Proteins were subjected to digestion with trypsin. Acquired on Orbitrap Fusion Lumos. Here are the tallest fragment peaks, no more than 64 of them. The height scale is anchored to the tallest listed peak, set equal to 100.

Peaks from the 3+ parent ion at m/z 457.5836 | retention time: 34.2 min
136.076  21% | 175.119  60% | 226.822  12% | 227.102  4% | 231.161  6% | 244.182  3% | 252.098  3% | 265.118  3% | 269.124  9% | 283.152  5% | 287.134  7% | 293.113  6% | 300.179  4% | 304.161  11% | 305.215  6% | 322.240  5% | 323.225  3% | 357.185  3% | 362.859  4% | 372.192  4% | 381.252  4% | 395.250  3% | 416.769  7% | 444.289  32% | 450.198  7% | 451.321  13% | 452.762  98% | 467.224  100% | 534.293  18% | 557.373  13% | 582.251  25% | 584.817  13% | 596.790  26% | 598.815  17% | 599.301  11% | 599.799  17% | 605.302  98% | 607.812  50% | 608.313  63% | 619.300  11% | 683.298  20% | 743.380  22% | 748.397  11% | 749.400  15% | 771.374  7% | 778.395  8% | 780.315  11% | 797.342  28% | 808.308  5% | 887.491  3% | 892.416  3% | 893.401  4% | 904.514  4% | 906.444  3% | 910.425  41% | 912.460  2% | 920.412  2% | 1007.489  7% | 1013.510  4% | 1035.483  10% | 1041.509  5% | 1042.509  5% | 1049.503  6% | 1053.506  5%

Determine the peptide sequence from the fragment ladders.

For precursor m/z 457.5836 and charge 3+: neutral mass 1369.729 Da.

y-ion series, C-terminus onward, starting at 19.018 (water plus a proton):
y1 175.119: +156.101 = R
y2 304.161: +129.042 = E
y3 467.224: +163.063 = Y
y4 582.251: +115.027 = D
y5 683.298: +101.047 = T
y6 797.342: +114.044 = N
y7 910.425: +113.083 = L/I
Taking the last y ion from MH+ leaves 460.31 = R with the terminal +304.21

So the match is (+304.21)-RLNTDYER, and its mass works out to 1369.727 Da. Note that the steps do not separate L from I.

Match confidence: very high
Peak labels: 175.12 (y1 +R) | 304.16 (y2 +E) | 467.22 (y3 +Y) | 582.25 (y4 +D) | 683.30 (y5 +T) | 797.34 (y6 +N) | 910.43 (y7 +L) | 231.16 (b1^2+ +(+304.21)-R) | 395.25 (b4^2+ +LNT) | 904.51 (b5 +D) | 452.76 (b5^2+) | 534.29 (b6^2+ +Y) | 598.82 (b7^2+ +E) | 287.13 (y2-NH3) | 450.20 (y3-NH3) | 780.32 (y6-NH3) | 892.42 (y7-H2O) | 893.40 (y7-NH3) | 557.37 (b2-NH3) | 887.49 (b5-NH3) | 265.12 (internal-YE-CO) | 293.11 (internal-YE) | 136.08 (Y immonium) | 305.22 (tag ion)